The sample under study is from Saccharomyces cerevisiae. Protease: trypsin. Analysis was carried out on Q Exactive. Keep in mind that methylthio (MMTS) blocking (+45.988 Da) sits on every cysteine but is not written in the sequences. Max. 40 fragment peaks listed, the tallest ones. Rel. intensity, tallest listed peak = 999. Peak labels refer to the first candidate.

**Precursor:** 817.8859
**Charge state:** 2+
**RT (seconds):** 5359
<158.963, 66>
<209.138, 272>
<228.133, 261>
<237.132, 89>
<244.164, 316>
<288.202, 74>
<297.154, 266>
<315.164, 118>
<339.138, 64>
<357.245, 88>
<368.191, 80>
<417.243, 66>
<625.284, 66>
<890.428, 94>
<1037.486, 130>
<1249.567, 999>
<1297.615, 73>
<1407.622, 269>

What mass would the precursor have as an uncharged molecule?
1633.757 Da, found by subtracting 1.00728 from the m/z and multiplying the difference by 2.

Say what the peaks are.
- y2 +LR, 288.202
- y3 +E, 417.243
- y8, 1037.486
- y10 +PD, 1249.567
- y10^2+, 625.284
- y12 +SA, 1407.622
- b2 +IN, 228.133
- b3 +S, 315.164
- b3-H2O, 297.154
- b4-H2O, 368.191

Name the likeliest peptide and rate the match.
INSAPDFTQEDELR
Assignment confidence: high, 99%
Not ruled out: nothing close

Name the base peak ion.
m/z 1249.567 represents y10, namely the last 10 residues (PDFTQEDELR), charge 1+.

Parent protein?
ISWI chromatin-remodeling complex ATPase ISW2 (ISW2, Q08773), residues 866 to 879.

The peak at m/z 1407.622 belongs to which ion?
Assignment for m/z 1407.622: y12, i.e. the last 12 residues (SAPDFTQEDELR), charge 1+.